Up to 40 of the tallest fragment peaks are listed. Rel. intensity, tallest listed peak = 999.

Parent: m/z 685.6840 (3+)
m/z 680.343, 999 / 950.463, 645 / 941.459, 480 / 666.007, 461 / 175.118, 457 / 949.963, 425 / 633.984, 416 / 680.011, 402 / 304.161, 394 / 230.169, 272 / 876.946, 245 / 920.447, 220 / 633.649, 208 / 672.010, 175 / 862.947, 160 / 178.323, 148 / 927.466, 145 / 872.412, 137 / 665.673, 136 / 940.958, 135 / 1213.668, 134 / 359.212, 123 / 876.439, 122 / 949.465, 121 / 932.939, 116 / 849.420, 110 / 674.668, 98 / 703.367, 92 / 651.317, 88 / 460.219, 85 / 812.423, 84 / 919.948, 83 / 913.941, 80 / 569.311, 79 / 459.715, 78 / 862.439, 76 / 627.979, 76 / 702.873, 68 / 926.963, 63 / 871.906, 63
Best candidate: (+229.16)-EYEK(+229.16)EAEREEER
Chance of being right: 90%
PTMs: a TMT 6/10/11-plex tag on the N-terminus and a TMT 6/10/11-plex tag on K4 | Formula: C81[13C]8H141N21[15N]2O32 | Monoisotopic mass: 2054.0322 Da | Mass error: -1.0 ppm | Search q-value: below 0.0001 | Organism: Homo sapiens | Neutral mass: 2054.030 Da
Fragment ions: {"175.12": "y1", "230.17": "tag ion", "304.16": "y2", "359.21": "b1", "459.72": "y7++", "460.22": "y7++ isotope", "569.31": "b5++", "651.32": "b3", "680.01": "parent-NH3+++", "876.44": "b10++", "876.95": "b10++ isotope", "940.96": "b11++"}

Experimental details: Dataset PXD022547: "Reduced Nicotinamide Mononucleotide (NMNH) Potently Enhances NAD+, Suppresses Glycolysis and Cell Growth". The material is from Homo sapiens. Peptides were produced with trypsin as the protease. Recorded with HCD fragmentation (instrument: Orbitrap Fusion Lumos).